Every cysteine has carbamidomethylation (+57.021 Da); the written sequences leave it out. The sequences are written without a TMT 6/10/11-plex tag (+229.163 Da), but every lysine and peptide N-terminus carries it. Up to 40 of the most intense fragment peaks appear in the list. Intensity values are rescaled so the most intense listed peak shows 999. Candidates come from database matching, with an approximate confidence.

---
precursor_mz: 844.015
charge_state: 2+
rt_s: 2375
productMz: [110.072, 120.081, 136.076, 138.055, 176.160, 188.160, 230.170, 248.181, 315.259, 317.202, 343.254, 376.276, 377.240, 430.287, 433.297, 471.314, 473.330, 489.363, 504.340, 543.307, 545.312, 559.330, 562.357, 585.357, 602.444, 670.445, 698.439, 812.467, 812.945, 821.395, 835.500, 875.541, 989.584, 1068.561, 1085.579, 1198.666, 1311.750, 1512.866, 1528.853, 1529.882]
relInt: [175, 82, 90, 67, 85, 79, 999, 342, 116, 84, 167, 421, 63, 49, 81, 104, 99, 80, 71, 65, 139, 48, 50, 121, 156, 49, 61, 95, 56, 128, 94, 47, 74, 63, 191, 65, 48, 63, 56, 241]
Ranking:
1. LQNLNSADLLK	99%
Monoisotopic mass: 1686.0082 Da
Intensity explained: 55%
Bonds covered: 8 of 10
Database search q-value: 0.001
Peak assignments: 230.170 whole tag | 315.259 a1 | 343.254 b1 | 376.276 y1 | 471.314 b2 | 489.363 y2 | 585.357 b3 | 602.444 y3 | 670.445 a4 | 698.439 b4 | 835.500 prec-NH3^2+ | 875.541 y6 | 989.584 y7 | 1068.561 b8-NH3 | 1085.579 b8 | 1198.666 b9 | 1311.750 b10

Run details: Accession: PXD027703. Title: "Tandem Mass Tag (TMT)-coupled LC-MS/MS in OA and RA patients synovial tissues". The biological material was derived from Homo sapiens. Conditions of this sample: run type: fraction series; material: synovial tissue; mixed groups: rheumatoid arthritis pools and osteoarthritis pools; extract: high pH reversed-phase peptide fraction. The proteins were cleaved with trypsin. Instrument: Q Exactive; fragmentation: HCD.